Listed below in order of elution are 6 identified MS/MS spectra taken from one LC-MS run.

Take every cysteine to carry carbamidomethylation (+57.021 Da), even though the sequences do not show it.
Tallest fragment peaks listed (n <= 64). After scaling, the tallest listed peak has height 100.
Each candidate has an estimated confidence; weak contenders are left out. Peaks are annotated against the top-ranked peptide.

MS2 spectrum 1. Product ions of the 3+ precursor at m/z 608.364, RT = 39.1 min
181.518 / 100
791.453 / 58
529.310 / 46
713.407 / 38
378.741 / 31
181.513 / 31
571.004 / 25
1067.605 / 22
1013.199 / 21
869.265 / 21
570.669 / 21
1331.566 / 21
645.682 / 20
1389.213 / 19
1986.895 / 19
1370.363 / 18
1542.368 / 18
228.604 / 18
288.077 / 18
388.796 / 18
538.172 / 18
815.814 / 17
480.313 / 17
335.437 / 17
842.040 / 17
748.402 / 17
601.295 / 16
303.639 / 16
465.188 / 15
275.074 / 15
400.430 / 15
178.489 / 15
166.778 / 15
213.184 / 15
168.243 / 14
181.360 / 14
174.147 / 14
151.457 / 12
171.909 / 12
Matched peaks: 378.741 [y7++] | 529.310 [y5] | 570.669 [y16+++] | 571.004 [y16+++ isotope] | 713.407 [y13++] | 791.453 [y15++] | 1067.605 [b10]
Sequences that fit:
1. IKGVLQVVDDVKGPVTR 0.90
Modifications: none | Bond coverage: 5 of 16 | From protein: Uncharacterized protein (CHLRE_10g419050v5, A0A2K3D909) | Protein's organism: Chlamydomonas reinhardtii | Precursor neutral mass: 1822.070 Da

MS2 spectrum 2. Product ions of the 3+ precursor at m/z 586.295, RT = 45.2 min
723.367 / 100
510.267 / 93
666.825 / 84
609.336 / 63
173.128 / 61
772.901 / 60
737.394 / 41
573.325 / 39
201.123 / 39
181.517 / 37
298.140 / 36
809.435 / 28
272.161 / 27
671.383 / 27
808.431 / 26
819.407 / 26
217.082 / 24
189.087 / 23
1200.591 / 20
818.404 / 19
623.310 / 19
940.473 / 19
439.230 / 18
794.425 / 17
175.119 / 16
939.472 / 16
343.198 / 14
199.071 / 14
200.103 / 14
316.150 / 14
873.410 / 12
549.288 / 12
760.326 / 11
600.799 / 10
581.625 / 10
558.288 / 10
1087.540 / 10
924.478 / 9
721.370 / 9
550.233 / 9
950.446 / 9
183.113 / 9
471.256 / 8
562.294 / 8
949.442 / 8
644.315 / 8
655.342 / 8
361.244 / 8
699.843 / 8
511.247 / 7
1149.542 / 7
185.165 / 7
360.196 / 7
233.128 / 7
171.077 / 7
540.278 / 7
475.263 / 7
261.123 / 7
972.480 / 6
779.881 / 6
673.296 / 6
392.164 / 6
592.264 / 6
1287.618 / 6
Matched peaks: 173.128 [a2] | 175.119 [y1] | 183.113 [b2-H2O] | 201.123 [b2] | 272.161 [b3] | 343.198 [b4] | 360.196 [y6-H2O++] | 392.164 [internal PYM] | 439.230 [y3] | 471.256 [b5] | 510.267 [y4] | 540.278 [b6-H2O] | 558.288 [b6] | 609.336 [y5] | 655.342 [b7] | 737.394 [y6] | 808.431 [y7] | 818.404 [b8] | 939.472 [y8] | 940.473 [y8 isotope] | 949.442 [b9] | 950.446 [b9 isotope]
Sequences that fit:
1. SLAAQSPYMAQVATYR 0.99
Modifications: none | Bond coverage: 13 of 15 | From protein: Uncharacterized protein (CHLRE_01g015850v5, A8HPK6) | Protein's organism: Chlamydomonas reinhardtii | Precursor neutral mass: 1755.863 Da

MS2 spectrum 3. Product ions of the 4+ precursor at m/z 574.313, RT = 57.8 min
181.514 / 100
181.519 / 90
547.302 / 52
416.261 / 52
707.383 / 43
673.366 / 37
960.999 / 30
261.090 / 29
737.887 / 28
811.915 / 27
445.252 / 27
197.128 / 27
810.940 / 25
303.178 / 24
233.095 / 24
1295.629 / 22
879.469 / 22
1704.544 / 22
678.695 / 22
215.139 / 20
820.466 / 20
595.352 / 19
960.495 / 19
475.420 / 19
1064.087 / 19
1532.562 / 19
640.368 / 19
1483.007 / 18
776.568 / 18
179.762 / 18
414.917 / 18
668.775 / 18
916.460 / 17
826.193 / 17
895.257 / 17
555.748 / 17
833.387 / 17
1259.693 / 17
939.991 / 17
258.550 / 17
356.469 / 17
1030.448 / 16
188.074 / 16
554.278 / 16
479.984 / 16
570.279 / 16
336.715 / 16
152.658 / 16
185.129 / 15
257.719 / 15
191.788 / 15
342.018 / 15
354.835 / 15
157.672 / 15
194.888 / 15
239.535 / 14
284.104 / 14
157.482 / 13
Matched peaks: 303.178 [y2] | 416.261 [y3] | 547.302 [y4] | 673.366 [y11++] | 707.383 [b7] | 737.887 [y12++] | 820.466 [b8] | 939.991 [b17++]
Sequences that fit:
1. ATNHVALLESLKEVNQMIQR 0.90
Modifications: none | Bond coverage: 6 of 19 | From protein: Bardet-Biedl syndrome 2 protein homolog (CHLRE_06g257250v5, A0A2K3DMF6) | Protein's organism: Chlamydomonas reinhardtii | Precursor neutral mass: 2293.223 Da

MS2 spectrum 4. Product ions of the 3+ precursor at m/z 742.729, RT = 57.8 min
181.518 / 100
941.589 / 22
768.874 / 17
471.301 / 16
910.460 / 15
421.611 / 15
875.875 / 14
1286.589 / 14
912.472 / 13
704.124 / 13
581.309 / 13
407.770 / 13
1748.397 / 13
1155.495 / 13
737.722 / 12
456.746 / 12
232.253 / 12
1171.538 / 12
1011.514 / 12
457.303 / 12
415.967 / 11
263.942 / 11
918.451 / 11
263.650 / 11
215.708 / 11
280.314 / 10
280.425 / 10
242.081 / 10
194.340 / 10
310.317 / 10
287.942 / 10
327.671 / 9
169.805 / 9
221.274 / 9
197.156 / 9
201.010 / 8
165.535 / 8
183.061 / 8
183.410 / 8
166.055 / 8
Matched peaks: 471.301 [b8++] | 581.309 [y4] | 910.460 [y7] | 941.589 [b8] | 1011.514 [y8] | 1171.538 [y9]
Sequences that fit:
1. LRKFPSLVNCTTIDWFTK 0.90
Modifications: only the fixed ones | Bond coverage: 5 of 17 | Precursor neutral mass: 2225.165 Da

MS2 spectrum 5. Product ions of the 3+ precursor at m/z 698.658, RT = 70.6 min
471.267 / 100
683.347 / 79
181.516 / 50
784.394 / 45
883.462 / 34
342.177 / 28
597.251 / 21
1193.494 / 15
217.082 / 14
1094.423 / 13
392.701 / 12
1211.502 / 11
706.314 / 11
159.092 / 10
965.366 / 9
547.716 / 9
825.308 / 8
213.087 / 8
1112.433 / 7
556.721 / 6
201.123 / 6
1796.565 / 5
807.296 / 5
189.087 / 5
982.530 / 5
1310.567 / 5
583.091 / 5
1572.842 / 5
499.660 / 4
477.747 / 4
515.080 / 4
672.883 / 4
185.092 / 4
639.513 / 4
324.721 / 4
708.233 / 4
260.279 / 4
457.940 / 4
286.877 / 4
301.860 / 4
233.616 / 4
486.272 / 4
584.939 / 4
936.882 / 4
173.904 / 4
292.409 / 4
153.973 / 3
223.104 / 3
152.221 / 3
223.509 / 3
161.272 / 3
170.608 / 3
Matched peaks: 159.092 [imm(W)] | 185.092 [internal PD-CO] | 189.087 [a2] | 201.123 [internal TV] | 213.087 [internal PD] | 217.082 [b2] | 342.177 [y6++] | 392.701 [y7++] | 471.267 [y4] | 486.272 [internal VWTV] | 683.347 [y6] | 708.233 [b6-H2O] | 784.394 [y7] | 807.296 [b7-H2O] | 825.308 [b7] | 883.462 [y8] | 982.530 [y9] | 1094.423 [b9-H2O] | 1112.433 [b9] | 1193.494 [b10-H2O] | 1211.502 [b10] | 1310.567 [b11]
Sequences that fit:
1. TDSFDCVWTVVTPDPAQR 0.90
Modifications: only the fixed ones | Bond coverage: 7 of 17 | From protein: Uncharacterized protein (CHLRE_13g564400v5, A8HRH3) | Protein's organism: Chlamydomonas reinhardtii | Precursor neutral mass: 2092.952 Da

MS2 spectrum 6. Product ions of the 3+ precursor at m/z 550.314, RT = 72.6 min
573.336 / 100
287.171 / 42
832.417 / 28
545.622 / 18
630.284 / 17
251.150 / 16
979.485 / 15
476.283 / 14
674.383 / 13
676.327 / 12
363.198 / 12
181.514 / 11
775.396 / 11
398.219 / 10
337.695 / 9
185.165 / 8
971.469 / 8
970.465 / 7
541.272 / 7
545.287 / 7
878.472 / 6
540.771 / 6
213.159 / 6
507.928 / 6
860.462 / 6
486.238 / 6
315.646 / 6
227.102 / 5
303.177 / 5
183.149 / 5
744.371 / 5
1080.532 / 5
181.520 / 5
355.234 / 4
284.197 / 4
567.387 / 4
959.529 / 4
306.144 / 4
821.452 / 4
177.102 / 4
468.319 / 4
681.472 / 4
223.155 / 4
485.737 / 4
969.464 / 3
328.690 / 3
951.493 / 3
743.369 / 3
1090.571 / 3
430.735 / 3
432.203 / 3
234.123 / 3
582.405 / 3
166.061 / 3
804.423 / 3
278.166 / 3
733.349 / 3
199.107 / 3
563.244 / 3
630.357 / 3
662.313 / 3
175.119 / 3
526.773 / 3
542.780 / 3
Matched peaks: 175.119 [y1] | 185.165 [a2] | 213.159 [b2] | 284.197 [b3] | 303.177 [y2] | 315.646 [y5++] | 567.387 [b6] | 630.284 [y5] | 743.369 [y6] | 969.464 [y8]
Sequences that fit:
1. LVAVLALPELPDDQR 0.90
Modifications: none | Bond coverage: 8 of 14 | From protein: Radial spike protein 8 (RSP8, Q27YU6) | Protein's organism: Chlamydomonas reinhardtii | Precursor neutral mass: 1647.920 Da

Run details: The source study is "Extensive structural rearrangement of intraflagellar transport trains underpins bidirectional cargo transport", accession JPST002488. Sample species: Chlamydomonas reinhardtii. Recorded for this sample: strain: CC-4422 (dhc1b-3, mt+); genotype: dhc1b-3 temperature-sensitive dynein-2 heavy chain mutant; material: cilia; treatment: 34 °C for 10 hours, in situ DSSO cross-linking; medium: Tris-acetate-phosphate (TAP); extract: DSSO cross-linked peptides, size exclusion chromatography fraction; fraction: SEC C4. The peptides come from proteins digested with trypsin. Mass spectrometer: Orbitrap Eclipse.